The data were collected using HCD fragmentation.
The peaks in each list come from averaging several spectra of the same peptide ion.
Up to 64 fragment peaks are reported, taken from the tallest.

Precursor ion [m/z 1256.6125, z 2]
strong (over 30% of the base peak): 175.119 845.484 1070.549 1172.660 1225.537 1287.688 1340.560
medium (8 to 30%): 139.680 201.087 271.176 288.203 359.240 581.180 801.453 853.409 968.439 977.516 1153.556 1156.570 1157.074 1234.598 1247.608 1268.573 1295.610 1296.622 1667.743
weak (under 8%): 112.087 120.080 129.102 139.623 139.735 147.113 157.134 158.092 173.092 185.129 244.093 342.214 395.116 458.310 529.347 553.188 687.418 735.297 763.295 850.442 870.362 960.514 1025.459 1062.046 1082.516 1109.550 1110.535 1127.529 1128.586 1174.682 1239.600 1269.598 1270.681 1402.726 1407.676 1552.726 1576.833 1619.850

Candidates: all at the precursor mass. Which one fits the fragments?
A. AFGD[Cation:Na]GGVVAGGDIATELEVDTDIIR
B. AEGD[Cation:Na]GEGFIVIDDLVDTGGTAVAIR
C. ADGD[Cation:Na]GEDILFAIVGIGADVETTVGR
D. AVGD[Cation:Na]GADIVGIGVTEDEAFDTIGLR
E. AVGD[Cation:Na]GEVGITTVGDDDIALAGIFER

B fits best. How many b and y ions does each candidate match? 6 for A, 19 for B, 2 for C, 4 for D and 1 for E.

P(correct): 99%
Fragment annotation: 112.087: immonium R-NH3 | 120.080: immonium F | 157.134: int. AI-CO | 158.092: y1-NH3 | 173.092: a2 | 175.119: y1 | 185.129: int. AI | 201.087: b2 | 244.093: int. GEG | 271.176: y2-NH3 | 288.203: y2 | 342.214: y3-NH3 | 359.240: y3 | 395.116: b4 | 458.310: y4 | 529.347: y5 | 553.188: a6 | 581.180: b6 | 687.418: y7 | 845.484: y9 | 960.514: y10 | 1156.570: y23++ | 1157.074: y23++ isotope | 1172.660: y12 | 1225.537: b12 | 1247.608: parent-H2O++ | 1270.681: y13-NH3 | 1287.688: y13 | 1340.560: b13 | 1402.726: y14 | 1552.726: b15 | 1667.743: b16